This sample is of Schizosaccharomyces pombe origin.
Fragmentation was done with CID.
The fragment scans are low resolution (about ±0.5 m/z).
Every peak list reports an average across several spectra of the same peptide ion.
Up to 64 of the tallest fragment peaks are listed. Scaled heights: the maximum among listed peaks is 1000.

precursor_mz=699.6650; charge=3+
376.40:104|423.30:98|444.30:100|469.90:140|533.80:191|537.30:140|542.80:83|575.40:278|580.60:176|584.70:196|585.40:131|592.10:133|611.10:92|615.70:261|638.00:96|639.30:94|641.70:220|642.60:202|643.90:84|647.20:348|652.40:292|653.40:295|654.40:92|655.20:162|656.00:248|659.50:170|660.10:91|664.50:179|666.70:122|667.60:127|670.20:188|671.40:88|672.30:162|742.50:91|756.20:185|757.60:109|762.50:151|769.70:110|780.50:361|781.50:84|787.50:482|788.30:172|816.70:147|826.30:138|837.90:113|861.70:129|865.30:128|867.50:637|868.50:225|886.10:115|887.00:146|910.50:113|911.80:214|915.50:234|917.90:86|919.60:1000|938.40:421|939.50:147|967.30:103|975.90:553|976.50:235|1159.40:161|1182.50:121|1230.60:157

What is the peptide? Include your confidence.
M(+15.99)DLAQIVQDEASQDNYLK (high, 99%)

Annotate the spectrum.
y3 at 423.30 | y4 at 537.30 | y5 at 652.40 | y6 at 780.50 | y7 at 867.50 | y8 at 938.40 | y8++ at 469.90 | y10 at 1182.50 | y10++ at 592.10 | y11++ at 656.00 | y14++ at 826.30 | y15++ at 861.70 | b5 at 575.40 | b7 at 787.50 | b8 at 915.50 | b10++ at 580.60 | b11 at 1230.60 | b12++ at 659.50 | b15++ at 837.90 | b16++ at 919.60 | b16-H2O++ at 910.50 | b17++ or y17++ at 975.90 | y6 M+1 at 781.50 | y7 M+1 at 868.50 | y8 M+1 at 939.50